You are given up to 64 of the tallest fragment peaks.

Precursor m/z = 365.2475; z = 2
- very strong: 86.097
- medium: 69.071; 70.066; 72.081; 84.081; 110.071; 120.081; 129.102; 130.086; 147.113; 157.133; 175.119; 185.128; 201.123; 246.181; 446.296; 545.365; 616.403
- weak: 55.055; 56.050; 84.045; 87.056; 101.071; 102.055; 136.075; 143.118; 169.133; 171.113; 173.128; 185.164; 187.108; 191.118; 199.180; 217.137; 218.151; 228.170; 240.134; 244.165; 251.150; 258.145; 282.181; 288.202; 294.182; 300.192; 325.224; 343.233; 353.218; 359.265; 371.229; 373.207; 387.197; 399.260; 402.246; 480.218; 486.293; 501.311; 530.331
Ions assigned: 147.113 [y1 +K], 246.181 [y2 +V], 359.265 [y3 +I], 446.296 [y4 +S], 545.365 [y5 +V], 616.403 [y6 +A], 185.128 [b2 +IA], 371.229 [b4 +VS], 129.102 [y1-H2O], 130.086 [y1-NH3], 228.170 [y2-H2O], 300.192 [y6-NH3++], 353.218 [b4-H2O], 157.133 [a2], 343.233 [a4], 143.118 [int. AV-CO], 171.113 [int. AV], 173.128 [int. SI-CO], 187.108 [int. VS], 201.123 [int. SI], 240.134 [int. AVS-H2O], 258.145 [int. AVS], 399.260 [int. VSIV], 72.081 [V immonium], 84.081 [K-NH3 immonium], 86.097 [L/I immonium]
Candidates, best first: {"IAVSIVK": "possible, 60%", "IAVSLVK": "unlikely, 30%", "LAVSLVK": "unlikely, 10%"}
I/L variants: identical fragment masses.
Neutral mass: 728.480 Da

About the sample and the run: In terms of species, the sample is from Mus musculus. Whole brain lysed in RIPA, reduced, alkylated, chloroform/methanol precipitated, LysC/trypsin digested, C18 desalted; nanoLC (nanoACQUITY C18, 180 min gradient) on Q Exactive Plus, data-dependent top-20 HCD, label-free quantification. Experimental condition: material: whole brain; genotype: wild type (Grb2 fl/fl control). Proteins were proteolysed with trypsin. Fragmentation: HCD; instrument: Q Exactive Plus.